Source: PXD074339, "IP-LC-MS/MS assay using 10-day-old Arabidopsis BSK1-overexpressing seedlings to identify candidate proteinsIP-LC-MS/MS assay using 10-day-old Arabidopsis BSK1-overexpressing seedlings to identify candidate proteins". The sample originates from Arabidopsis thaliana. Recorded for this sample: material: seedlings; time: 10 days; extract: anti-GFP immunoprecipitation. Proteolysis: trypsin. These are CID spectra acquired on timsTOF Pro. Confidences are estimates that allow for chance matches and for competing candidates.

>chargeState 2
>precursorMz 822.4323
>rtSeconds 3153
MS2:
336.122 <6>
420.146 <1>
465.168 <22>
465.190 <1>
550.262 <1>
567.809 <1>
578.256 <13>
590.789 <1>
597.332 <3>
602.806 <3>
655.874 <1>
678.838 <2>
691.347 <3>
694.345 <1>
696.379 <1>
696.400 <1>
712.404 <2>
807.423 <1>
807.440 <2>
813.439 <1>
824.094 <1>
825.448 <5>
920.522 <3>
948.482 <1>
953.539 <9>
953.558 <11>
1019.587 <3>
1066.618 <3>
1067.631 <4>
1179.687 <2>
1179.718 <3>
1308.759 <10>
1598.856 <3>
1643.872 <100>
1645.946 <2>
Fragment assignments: y5 = 597.332; y6 +V = 696.400; y7 +E = 825.448; y8 +K = 953.539; y9 +I = 1066.618; y10 +I = 1179.718; y11 +E = 1308.759; y12++ +D = 712.404; b2 +[Carbamidomethyl]-YD = 336.122; b3 +E = 465.168; b4 +I = 578.256; b5 +I = 691.347; b7 +KE = 948.482; y7-H2O = 807.423; b10-NH3++ = 602.806; parent-H2O++ = 813.439; parent = 1643.872
Peptide candidates: {"[Carbamidomethyl]-YDEIIKEVSSYLK": "75%"}